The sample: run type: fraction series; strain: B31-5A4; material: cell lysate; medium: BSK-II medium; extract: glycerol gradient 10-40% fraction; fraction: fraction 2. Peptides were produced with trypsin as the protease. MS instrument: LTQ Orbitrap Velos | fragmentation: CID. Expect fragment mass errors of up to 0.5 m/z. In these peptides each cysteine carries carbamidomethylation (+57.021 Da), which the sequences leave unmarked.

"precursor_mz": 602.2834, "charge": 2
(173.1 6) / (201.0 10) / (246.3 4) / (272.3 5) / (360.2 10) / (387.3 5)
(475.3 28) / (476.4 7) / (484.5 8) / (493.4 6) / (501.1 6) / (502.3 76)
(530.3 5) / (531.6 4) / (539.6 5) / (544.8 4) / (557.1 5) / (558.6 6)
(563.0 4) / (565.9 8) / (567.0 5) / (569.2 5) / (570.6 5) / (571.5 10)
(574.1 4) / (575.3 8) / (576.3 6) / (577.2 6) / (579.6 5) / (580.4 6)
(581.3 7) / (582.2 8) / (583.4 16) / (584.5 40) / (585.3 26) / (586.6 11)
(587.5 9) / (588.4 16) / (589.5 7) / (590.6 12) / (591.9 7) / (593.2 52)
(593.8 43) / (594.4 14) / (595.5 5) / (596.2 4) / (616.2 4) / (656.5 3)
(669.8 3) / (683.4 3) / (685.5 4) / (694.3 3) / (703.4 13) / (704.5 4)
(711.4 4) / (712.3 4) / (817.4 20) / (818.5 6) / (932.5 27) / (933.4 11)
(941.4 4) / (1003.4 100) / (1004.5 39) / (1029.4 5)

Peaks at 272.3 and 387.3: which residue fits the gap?
Gap 115.0: aspartate (D), residue mass 115.0.

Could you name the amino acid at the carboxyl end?
That is arginine (R).

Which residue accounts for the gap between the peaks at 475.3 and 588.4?
That is a gap of 113.1, so it matches leucine or isoleucine (L/I) (residue mass 113.1).

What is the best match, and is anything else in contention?
SIADNDLDNAR [very strong, 99%]

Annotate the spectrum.
* 173.1 = a2
* 201.0 = b2
* 246.3 = y2
* 272.3 = b3
* 360.2 = y3
* 387.3 = b4
* 475.3 = y4
* 476.4 = y4 isotope
* 502.3 = y9++
* 588.4 = y5
* 589.5 = y5 isotope
* 593.2 = parent-H2O++
* 616.2 = b6
* 703.4 = y6
* 704.5 = y6 isotope
* 711.4 = b7-H2O
* 817.4 = y7
* 818.5 = y7 isotope
* 932.5 = y8
* 933.4 = y8 isotope
* 941.4 = b9-NH3
* 1003.4 = y9
* 1004.5 = y9 isotope
* 1029.4 = b10

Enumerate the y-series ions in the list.
y2, y3, y4, y5, y6, y7, y8 and y9.

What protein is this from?
Outer membrane protein (BB_0796, O51736), residues 73 to 83.